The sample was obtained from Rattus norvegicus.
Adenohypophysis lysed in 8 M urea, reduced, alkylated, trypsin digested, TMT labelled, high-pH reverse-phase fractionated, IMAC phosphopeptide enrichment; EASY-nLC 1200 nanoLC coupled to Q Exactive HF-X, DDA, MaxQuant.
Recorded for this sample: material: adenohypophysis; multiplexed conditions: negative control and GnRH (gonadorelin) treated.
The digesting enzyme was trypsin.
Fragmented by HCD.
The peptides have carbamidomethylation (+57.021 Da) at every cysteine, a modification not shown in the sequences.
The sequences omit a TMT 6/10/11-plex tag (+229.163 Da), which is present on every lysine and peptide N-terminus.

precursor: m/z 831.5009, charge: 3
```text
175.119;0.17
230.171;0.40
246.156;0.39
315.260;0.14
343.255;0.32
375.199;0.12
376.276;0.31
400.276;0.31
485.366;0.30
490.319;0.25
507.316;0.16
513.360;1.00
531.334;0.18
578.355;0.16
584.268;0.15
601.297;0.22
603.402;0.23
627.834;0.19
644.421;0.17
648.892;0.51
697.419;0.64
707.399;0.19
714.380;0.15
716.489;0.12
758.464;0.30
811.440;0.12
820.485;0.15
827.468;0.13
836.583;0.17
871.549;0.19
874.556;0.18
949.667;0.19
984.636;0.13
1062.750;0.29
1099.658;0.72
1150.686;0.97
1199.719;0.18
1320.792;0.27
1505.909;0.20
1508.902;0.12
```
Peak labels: 230.171 -> tag ion | 376.276 -> y1 | 490.319 -> y2 | 531.334 -> b3 | 603.402 -> y3 | 644.421 -> b4 | 648.892 -> y10^2+ | 697.419 -> y11^2+ | 716.489 -> y4 | 758.464 -> b5 | 871.549 -> b6 | 874.556 -> y6 | 984.636 -> b7 | 1099.658 -> b8 | 1199.719 -> y9
Putative peptide: STIINLLDPPPEVSALINK - confident
Modifications: only the fixed ones | Formula: C108[13C]8H196N24[15N]2O33 | Precursor mass error: +5.7 ppm | Matched intensity: 41% | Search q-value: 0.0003 | Observed mass: 2491.481 Da